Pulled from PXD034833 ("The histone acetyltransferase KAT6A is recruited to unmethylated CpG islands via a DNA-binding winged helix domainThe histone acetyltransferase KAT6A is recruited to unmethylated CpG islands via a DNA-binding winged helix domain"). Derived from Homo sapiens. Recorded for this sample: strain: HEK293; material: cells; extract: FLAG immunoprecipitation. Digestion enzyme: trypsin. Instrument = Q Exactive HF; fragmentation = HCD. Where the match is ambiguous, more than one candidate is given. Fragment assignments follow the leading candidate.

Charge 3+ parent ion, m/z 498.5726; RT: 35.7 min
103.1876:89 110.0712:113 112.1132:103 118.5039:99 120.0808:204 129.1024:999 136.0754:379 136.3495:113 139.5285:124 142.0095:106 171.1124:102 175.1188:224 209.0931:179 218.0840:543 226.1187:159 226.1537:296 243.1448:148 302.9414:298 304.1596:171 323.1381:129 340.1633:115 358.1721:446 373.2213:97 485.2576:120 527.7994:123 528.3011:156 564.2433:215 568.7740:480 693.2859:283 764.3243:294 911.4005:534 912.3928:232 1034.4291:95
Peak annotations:
175.1188: y1
304.1596: y2
564.2433: y4
693.2859: y5
764.3243: y6
911.4005: y7
568.7740: y9²⁺
243.1448: b2
358.1721: b3
226.1187: b2-NH3
340.1633: b3-H2O
226.1537: int. PK
373.2213: int. PKF
120.0808: immonium F
Proposed sequence: NKDPKFAEMEER
Confidence: firm, 99%
Elemental formula: C63H100N18O22S
Mass error: -1.4 ppm
Explained intensity: 47%
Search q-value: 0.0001
Species: Homo sapiens
Observed mass: 1492.696 Da
Stretches of unproven order: N1-K2, P4-K5, M9-E10